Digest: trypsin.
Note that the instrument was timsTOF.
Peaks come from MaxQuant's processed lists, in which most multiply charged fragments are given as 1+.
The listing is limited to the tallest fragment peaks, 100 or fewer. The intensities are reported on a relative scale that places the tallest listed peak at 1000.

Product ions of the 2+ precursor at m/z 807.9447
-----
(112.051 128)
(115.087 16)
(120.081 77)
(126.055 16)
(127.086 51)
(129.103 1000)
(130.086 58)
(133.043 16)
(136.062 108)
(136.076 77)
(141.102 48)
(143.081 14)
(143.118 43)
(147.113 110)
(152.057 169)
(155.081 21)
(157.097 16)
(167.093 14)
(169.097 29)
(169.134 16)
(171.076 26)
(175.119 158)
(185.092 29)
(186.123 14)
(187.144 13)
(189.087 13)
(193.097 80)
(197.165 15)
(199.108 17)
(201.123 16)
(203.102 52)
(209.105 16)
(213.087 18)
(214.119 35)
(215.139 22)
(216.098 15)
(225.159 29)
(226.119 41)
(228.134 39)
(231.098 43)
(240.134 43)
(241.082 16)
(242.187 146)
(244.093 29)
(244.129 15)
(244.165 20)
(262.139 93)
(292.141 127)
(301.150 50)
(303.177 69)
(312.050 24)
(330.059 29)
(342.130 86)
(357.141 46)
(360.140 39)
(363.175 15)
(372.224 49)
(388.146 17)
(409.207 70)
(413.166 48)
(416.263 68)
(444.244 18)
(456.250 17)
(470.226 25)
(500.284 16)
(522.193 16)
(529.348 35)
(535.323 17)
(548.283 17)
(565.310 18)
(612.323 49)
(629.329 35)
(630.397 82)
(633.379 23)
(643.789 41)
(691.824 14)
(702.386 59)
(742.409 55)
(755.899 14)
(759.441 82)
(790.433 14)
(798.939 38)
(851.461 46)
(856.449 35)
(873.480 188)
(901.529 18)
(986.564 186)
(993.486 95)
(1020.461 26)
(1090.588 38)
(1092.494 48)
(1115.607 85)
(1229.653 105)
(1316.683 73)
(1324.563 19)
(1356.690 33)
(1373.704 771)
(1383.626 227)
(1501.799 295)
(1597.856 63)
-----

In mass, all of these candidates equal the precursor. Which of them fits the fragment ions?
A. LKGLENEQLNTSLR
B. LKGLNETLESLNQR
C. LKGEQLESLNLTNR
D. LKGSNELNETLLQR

Candidate D. Matching the b and y ions to the spectrum gives 5 for A, 6 for B, 5 for C and 18 for D.

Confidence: 99%
Fragment assignments:
175.119 y1
225.159 b2-NH3
242.187 b2
303.177 y2
388.146 internal-GSNE
416.263 y3
500.284 b5
529.348 y4
629.329 b6
630.397 y5
742.409 b7
759.441 y6
798.939 precursor-H2O++
856.449 b8
873.480 y7
986.564 y8
1115.607 y9
1229.653 y10
1316.683 y11
1373.704 y12
1501.799 y13